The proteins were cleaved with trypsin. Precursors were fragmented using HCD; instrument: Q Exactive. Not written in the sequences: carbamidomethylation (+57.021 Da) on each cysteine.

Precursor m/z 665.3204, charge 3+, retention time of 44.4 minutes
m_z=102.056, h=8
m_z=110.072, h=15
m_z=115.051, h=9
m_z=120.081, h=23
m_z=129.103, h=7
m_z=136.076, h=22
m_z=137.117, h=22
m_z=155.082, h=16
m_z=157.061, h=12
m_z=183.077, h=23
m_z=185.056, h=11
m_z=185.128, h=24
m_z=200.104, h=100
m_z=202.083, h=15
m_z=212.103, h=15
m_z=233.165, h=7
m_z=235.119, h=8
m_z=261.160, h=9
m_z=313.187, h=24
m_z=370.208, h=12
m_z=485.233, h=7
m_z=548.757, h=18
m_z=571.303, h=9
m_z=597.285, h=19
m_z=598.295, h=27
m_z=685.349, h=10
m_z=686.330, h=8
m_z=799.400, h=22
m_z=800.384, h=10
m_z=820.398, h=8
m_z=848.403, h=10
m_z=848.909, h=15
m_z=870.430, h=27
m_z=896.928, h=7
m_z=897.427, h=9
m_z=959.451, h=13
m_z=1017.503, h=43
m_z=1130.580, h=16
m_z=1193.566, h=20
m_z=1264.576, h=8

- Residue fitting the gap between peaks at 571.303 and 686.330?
  The step is 115.027; aspartate (D) has residue mass 115.027 and matches it.

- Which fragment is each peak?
  185.128 = y1 +R(+10); 571.303 = y5; 686.330 = y6 +D; 959.451 = y8 +CL; 548.757 = y9^2+ +H; 1193.566 = y10 +P; 597.285 = y10^2+; 1264.576 = y11 +A; 848.403 = y16^2+; 896.928 = y17^2+ +P; 598.295 = y17^3+; 202.083 = b2 +SN; 185.056 = b2-NH3; 1017.503 = b11-H2O; 212.103 = int PGG; 102.056 = immonium E; 110.072 = immonium H; 120.081 = immonium F; 848.909 = y16^2+ isotope; 897.427 = y17^2+ isotope

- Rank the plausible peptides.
  SNPGGFGIAPHCLDEGTVR(+10) - 99%